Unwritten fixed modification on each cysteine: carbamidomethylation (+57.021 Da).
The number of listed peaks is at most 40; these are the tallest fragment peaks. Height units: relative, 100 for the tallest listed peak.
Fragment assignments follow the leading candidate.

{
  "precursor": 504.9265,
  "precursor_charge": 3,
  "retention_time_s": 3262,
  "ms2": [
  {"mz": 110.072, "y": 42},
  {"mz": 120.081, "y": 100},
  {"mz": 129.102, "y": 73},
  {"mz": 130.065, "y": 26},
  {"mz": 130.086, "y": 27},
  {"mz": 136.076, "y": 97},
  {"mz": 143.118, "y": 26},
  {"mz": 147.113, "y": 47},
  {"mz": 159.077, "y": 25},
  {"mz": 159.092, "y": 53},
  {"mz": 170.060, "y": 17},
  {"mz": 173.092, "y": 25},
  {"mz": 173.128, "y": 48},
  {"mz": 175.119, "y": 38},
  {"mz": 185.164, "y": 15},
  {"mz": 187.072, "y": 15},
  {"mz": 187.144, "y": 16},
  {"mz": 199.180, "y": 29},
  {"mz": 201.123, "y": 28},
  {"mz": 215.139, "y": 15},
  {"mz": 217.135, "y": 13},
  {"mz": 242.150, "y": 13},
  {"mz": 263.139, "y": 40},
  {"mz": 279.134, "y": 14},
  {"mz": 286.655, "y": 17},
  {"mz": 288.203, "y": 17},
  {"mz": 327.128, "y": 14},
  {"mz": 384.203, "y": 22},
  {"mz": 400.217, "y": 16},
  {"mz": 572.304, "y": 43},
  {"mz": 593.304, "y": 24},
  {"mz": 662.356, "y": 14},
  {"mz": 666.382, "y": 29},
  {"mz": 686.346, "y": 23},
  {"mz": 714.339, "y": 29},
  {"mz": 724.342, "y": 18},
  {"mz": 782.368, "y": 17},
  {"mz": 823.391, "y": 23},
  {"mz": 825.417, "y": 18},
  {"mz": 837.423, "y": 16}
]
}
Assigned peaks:
147.113 → y1+ +K
572.304 → y5+
286.655 → y5++
686.346 → y6+ +N
400.217 → y7++ +I
384.203 → b3+ +FVH
714.339 → b6+ +ICG
129.102 → y1-H2O+
130.086 → y1-NH3+
327.128 → internal-NPD
110.072 → imm. H
120.081 → imm. F
Interpretation: FVHICGINPDNVK (confidence 0.90)
Theoretical neutral mass: 1511.7555 Da | Share of listed intensity explained: 38% | Backbone bonds with an ion: 5 of 12 | Source protein: Phosphoinositide-3-kinase, class 3 (GL50803_0017406, A8B8M9) | Organism: Giardia intestinalis | Precursor neutral mass: 1511.758 Da

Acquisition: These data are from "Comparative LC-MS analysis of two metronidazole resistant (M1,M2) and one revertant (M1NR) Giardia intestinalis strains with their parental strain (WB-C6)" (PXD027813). Source species: Giardia lamblia ATCC 50803. The sample: material: trophozoite cells; medium: TYI-S-33; strain: WB-C6; genotype: parental, metronidazole sensitive. Enzyme: trypsin. Instrument = Q Exactive Plus; fragmentation = HCD.